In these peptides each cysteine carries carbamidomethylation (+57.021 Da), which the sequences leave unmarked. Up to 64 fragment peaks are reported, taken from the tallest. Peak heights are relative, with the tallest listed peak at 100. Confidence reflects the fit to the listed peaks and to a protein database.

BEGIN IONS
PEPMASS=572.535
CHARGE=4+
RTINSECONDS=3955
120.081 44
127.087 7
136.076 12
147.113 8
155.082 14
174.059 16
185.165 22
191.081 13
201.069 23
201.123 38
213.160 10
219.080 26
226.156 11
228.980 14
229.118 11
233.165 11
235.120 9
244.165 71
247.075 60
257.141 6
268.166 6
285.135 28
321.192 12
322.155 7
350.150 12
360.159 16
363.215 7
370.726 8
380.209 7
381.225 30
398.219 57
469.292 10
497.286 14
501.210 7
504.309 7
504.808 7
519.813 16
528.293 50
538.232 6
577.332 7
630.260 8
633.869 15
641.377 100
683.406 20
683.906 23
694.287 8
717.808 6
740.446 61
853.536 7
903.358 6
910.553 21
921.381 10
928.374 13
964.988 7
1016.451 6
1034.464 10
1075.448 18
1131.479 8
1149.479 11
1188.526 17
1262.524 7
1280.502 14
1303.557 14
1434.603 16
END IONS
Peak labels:
147.113 y1 +K
244.165 y2 +P
381.225 y3 +H
528.293 y4 +F
641.377 y5 +L
321.192 y5^2
740.446 y6 +V
370.726 y6^2
853.536 y7 +L
910.553 y8 +G
504.309 y9^2 +P
247.075 b2 +MD
360.159 b3 +L
1434.603 b13
717.808 b13^2
226.156 y2-H2O
363.215 y3-H2O
1262.524 b11-H2O
219.080 a2
127.087 internal GP-CO
155.082 internal GP
185.165 internal LV-CO
201.123 internal DL-CO
213.160 internal LV
229.118 internal DL
235.120 internal HP
257.141 internal FH-CO
268.166 internal PGL
285.135 internal FH
398.219 internal LFH
497.286 internal VLFH
501.210 internal SFHE
120.081 imm F
504.808 y9^2+i
Proposed peptide: MDLFSFHEESGPGLVLFHPK
How sure: confident, 99%
Molecular formula: C107H155N25O29S | Theoretical neutral mass: 2286.1143 Da | Share of listed intensity explained: 69% | Bond coverage: 11 of 19 | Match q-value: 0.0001

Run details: Conditions of this sample: organism: Metallosphaera javensis; material: whole cells; treatment: none (host monoculture). For digestion, trypsin was used. Acquired on Orbitrap Exploris 480 with HCD.